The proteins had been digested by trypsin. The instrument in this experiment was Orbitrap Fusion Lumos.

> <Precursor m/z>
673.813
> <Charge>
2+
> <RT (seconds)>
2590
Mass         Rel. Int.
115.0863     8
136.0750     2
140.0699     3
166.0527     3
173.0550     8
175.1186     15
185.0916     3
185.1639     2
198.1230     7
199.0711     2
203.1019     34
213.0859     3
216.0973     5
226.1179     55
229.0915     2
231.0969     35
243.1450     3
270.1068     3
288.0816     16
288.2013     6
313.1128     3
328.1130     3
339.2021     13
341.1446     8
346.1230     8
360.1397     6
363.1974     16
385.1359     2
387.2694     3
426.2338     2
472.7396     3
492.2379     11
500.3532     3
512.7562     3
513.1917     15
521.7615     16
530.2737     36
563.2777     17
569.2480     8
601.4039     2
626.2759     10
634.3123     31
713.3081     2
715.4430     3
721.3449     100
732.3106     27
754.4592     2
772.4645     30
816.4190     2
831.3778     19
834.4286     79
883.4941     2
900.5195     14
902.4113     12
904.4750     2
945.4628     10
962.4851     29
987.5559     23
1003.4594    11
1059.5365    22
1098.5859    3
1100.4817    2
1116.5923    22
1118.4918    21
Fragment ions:
y1 +R: 175.12
y3 +ST: 363.20
y4 +E: 492.24
y5 +A: 563.28
y6 +A: 634.31
y7 +S: 721.34
y8 +L: 834.43
y9 +Q: 962.49
y10 +P: 1059.54
y10++: 530.27
b2 +N(deam)G: 173.06
b3 +D: 288.08
b4 +P: 385.14
b5 +Q: 513.19
b6 +L: 626.28
b7 +S: 713.31
y8-H2O: 816.42
y9-NH3: 945.46
y9-H2O++: 472.74
y10-NH3++: 521.76
DP-CO internal: 185.09
PQ-CO internal: 198.12
DP internal: 213.09
PQ internal: 226.12
GDP internal: 270.11
PQL internal: 339.20
DPQ internal: 341.14
PQLS internal: 426.23
Top candidate: N(deam)GDPQLSAAESTR
Confidence: very high, 99%
Alternative assignments: none
Elemental formula: C53H87N17O24 | Share of listed intensity explained: 61% | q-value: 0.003 | Neutral mass: 1345.611 Da | Order not shown by the fragments: N1-G2, S11-T12